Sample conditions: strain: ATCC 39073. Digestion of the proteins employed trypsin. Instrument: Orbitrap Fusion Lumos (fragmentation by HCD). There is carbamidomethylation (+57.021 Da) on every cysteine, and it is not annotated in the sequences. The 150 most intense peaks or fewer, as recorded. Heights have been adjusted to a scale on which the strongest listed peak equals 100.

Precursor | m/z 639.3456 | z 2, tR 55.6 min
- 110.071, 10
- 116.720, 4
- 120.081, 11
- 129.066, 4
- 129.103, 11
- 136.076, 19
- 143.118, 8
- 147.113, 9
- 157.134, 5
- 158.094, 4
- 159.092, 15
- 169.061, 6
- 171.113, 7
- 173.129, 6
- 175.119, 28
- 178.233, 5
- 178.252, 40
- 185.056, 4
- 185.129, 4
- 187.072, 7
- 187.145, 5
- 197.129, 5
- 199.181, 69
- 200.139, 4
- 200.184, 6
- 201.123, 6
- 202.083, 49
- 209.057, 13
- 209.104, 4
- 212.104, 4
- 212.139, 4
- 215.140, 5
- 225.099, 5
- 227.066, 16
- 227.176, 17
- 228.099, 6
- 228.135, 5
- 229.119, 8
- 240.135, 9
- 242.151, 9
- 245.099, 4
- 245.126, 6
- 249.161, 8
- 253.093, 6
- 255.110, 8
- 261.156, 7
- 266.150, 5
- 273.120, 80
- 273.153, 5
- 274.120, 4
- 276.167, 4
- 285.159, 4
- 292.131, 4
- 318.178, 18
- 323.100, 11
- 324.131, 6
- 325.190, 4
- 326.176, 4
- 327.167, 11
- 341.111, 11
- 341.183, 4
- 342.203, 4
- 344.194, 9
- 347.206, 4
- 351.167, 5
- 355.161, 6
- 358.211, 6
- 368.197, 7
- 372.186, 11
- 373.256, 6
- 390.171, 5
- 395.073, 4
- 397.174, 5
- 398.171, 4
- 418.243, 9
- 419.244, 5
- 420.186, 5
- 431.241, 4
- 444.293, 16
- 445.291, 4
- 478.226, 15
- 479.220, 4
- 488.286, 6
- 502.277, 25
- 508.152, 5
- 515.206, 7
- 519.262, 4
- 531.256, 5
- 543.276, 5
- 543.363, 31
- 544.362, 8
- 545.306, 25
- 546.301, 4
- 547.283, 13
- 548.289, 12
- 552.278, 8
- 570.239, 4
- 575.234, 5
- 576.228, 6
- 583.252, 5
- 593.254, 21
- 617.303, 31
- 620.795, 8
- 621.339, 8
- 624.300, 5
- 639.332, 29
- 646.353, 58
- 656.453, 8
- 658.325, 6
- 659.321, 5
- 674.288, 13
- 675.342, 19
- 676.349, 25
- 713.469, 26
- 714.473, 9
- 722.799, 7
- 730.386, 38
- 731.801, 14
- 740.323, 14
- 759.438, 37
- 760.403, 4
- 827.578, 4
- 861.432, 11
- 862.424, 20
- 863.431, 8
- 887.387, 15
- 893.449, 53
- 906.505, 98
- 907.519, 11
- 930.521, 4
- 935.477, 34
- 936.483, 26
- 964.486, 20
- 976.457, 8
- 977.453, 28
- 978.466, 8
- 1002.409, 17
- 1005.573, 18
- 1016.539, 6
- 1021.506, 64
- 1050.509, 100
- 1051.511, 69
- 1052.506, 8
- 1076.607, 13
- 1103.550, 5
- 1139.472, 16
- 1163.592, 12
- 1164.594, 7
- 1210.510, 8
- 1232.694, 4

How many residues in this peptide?
It contains 14 residues.

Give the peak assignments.
147.113 y(1), 261.156 y(3), 318.178 y(4), 488.286 y(6), 545.306 y(7), 273.153 y(7)++, 646.353 y(8), 759.438 y(9), 906.505 y(10), 1005.573 y(11), 1076.607 y(12), 202.083 b(2), 273.120 b(3), 372.186 b(4), 519.262 b(5), 129.103 y(1)-H2O, 185.056 b(2)-NH3, 255.110 b(3)-H2O, 355.161 b(4)-NH3, 245.126 a(3), 344.194 a(4), 228.135 internal-GGL, 120.081 immonium F, 274.120 b(3) iso1

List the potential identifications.
SNAVFITGGLGGGK (0.99)
Another precursor seems to contribute: EGLDWQEAATR [z=2] - 175.119 y(1), 187.072 b(2), 276.167 y(2), 347.206 y(3), 418.243 y(4), 547.283 y(5), 675.342 y(6)